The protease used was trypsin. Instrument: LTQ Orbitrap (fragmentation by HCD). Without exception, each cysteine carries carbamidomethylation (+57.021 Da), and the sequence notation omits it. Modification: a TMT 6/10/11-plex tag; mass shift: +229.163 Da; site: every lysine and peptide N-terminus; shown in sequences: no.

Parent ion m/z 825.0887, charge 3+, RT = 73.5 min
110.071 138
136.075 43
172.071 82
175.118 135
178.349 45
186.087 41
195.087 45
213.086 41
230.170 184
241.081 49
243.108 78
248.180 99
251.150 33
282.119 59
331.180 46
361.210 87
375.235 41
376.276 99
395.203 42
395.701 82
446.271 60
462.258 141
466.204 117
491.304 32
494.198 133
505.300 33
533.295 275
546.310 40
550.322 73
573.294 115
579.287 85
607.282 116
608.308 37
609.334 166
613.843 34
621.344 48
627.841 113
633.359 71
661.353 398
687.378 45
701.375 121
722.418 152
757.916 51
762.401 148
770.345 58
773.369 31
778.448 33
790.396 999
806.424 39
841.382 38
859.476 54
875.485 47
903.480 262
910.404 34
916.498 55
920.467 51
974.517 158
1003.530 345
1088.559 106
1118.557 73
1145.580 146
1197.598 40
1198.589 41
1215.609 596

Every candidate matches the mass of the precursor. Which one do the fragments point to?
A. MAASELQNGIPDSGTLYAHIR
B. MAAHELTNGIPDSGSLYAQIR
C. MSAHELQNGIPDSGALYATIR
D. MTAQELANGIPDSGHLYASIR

Choice D (MTAQELANGIPDSGHLYASIR).

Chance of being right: 0.90
Fragment annotation:
- b5, 790.396
- y11, 1215.609
- b4, 661.353
- y9, 1003.530
- b3, 533.295
- b6, 903.480
- intact tag, 230.170
- y5, 609.334
- b7, 974.517
- y6, 722.418
- a5, 762.401
- b9, 1145.580
- b2, 462.258
- Imm-H, 110.071
- y1, 175.118
- PDSGH internal, 494.198
- PDSGHL internal, 607.282
- b8, 1088.559
- b1, 361.210
- NG internal, 172.071
- ANG internal, 243.108
- y10, 1118.557
- a4, 633.359
- y4, 446.271
- SGH internal, 282.119
- y8, 916.498
- y7, 859.476
- a6, 875.485
- GH internal, 195.087
- Imm-Y, 136.075
- SGHL internal, 395.203
- AN internal, 186.087
- y11-NH3, 1198.589
- y3, 375.235
- PD internal, 213.086
- y11-H2O, 1197.598
- y11++, 608.308
- a3, 505.300
- HL internal, 251.150
- b5-NH3, 773.369